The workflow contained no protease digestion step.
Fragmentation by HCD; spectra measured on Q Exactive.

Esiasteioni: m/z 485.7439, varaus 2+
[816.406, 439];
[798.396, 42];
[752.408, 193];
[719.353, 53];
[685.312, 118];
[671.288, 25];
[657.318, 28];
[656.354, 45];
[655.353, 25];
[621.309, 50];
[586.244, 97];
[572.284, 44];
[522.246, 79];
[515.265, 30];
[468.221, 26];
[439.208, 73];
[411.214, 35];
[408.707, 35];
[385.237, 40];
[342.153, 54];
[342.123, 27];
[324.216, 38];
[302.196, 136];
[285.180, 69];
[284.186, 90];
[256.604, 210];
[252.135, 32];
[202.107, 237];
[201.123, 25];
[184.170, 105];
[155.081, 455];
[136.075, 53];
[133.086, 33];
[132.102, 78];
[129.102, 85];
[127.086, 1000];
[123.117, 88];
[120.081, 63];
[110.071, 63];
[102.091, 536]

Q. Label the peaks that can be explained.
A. 132.102: y1, 515.265: y4, 572.284: y5, 719.353: y6, 816.406: y7, 408.707: y7(2+), 155.081: b2, 252.135: b3, 655.353: y6-64, 752.408: y7-64, 127.086: a2, 342.123: int GHM[Oxidation], 342.153: int FGH, 439.208: int PFGH, 586.244: int PFGHM[Oxidation], 685.312: int PFGHM[Oxidation]V, 110.071: immonium H, 120.081: immonium F

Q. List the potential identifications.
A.
1. GPPFGHM[Oxidation]VL (99%)